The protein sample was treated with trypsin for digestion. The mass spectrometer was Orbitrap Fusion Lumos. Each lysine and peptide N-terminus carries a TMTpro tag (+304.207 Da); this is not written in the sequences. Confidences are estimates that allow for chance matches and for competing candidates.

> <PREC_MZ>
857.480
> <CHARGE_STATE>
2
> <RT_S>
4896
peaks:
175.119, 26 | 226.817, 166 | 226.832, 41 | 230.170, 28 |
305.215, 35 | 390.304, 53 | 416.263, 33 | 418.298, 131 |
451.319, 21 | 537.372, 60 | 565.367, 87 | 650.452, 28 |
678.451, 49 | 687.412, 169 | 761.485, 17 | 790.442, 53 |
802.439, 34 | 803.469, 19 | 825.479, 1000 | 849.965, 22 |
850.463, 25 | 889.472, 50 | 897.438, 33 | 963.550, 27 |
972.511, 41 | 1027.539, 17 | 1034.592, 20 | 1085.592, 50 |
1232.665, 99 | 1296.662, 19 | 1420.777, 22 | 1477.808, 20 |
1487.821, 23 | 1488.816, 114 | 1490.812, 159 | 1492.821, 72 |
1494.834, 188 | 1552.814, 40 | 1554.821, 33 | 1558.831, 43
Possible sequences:
1. LFLM[Oxidation]SDAVTAGLR	firm
Formula: C70[13C]7H129N17[15N]2O22S | Calculated monoisotopic mass: 1712.9456 Da | Bond coverage: 8 of 12 | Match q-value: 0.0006 | Neutral mass: 1712.945 Da | Residues whose order the peaks leave open: A7-T9, A10-L12
Explained peaks:
825.479	b(4)
687.412	y(7)
418.298	b(1)
1232.665	y(12)-CH4SO
565.367	b(2)
537.372	a(2)
390.304	a(1)
1085.592	y(11)-CH4SO
889.472	y(9)
678.451	b(3)
972.511	y(10)-CH4SO
305.215	intact tag
802.439	y(8)
416.263	y(4)
650.452	a(3)
963.550	b(6)-CH4SO
175.119	y(1)
1296.662	y(12)
761.485	b(4)-CH4SO
1027.539	b(6)